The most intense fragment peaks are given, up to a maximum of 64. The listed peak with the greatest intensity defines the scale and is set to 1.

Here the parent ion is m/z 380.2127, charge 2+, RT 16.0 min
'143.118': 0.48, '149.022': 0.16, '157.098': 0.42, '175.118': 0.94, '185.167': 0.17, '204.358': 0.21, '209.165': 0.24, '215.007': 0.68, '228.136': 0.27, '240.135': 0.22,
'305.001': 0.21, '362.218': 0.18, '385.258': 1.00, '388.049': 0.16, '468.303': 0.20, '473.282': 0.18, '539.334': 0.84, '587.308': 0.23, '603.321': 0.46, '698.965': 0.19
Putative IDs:
1. GVAM[+15.9949]PLR | 0.95
Molecular formula: C32H58N10O9S
Theoretical neutral mass: 758.4109 Da
Error: -0.1 ppm
Explained intensity: 53%
From protein: Chaperone protein DnaJ 1 (dnaJ1, P9WNV9)
Precursor neutral mass: 758.411 Da
Order not shown by the fragments: G1-V2, P5-L6
Labelled peaks:
  175.118 y1
  385.258 y3
  603.321 y5
  157.098 b2
  228.136 b3
  539.334 y5-CH4SO

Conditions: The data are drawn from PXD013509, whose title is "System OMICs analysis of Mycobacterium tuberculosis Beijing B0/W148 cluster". The sample was sourced from Mycobacterium tuberculosis. Recorded for this sample: material: cells; medium: Middlebrook 7H9 with OADC; extract: whole-cell lysate, in-gel trypsin digest. Protease: trypsin. Mass spectrometer used: Q Exactive.